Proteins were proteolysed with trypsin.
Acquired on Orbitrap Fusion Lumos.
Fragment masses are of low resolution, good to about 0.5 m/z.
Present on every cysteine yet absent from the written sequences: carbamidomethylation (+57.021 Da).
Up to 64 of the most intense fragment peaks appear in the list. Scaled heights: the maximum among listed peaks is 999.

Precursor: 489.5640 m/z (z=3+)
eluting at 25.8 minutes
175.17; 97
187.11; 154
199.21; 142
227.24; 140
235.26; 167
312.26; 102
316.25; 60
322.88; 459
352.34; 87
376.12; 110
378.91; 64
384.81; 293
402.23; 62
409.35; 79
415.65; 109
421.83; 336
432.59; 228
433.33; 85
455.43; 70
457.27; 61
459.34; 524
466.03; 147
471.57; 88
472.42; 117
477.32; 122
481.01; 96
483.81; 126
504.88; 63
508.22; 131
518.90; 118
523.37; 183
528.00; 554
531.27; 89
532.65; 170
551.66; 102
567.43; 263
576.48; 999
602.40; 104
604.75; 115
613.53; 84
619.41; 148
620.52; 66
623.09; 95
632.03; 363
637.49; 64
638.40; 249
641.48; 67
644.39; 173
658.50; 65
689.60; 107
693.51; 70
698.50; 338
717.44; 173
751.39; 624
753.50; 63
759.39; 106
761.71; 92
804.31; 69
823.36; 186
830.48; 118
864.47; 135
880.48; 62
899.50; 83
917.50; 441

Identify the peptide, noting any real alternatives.
ADEPHSADGKFHR (firm)

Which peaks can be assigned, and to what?
y1 = 175.17, y2 = 312.26, y5 = 644.39, y5++ = 322.88, y6 = 759.39, y7 = 830.48, y7++ = 415.65, y8 = 917.50, y9++ = 528.00, y10++ = 576.48, y12++ = 698.50, b2 = 187.11, b3 = 316.25, b8 = 823.36, b9 = 880.48, b10++ = 504.88, y8-H2O = 899.50, y11-H2O++ = 632.03, y3 or y8++ = 459.34, prec-H2O+++ = 483.81